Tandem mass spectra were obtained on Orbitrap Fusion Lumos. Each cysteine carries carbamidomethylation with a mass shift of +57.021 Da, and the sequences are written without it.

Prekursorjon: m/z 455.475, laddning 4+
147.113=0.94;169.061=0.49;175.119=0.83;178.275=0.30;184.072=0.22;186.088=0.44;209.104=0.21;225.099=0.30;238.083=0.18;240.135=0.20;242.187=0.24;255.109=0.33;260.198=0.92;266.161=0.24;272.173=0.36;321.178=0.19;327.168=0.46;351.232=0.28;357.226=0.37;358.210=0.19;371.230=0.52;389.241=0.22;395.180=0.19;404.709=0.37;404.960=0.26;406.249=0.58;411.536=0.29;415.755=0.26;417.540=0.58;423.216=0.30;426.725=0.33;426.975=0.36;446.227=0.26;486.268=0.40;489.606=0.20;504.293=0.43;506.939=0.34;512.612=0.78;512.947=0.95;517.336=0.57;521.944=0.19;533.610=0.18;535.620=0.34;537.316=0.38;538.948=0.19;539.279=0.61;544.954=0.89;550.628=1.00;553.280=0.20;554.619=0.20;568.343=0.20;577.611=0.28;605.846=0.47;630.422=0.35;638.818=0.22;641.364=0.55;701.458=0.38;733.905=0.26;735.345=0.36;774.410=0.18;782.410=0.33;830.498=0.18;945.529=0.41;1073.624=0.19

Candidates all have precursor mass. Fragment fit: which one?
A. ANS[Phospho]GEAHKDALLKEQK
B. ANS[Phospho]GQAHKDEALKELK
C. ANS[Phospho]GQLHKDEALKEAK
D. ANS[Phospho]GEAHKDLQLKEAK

B fits best. Count of matched b and y ions: 5 for A, 17 for B, 5 for C and 5 for D.

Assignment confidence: 0.99
Assignments: 147.11 (y1 +K); 260.20 (y2 +L); 389.24 (y3 +E); 517.34 (y4 +K); 630.42 (y5 +L); 701.46 (y6 +A); 351.23 (y6^2); 830.50 (y7 +E); 415.76 (y7^2); 945.53 (y8 +D); 1073.62 (y9 +K); 537.32 (y9^2); 605.85 (y10^2 +H); 641.36 (y11^2 +A); 733.91 (y13^2 +GQ); 489.61 (y13^3); 186.09 (b2 +AN); 242.19 (y2-H2O); 371.23 (y3-H2O); 169.06 (b2-NH3); 255.11 (b3-H3PO4)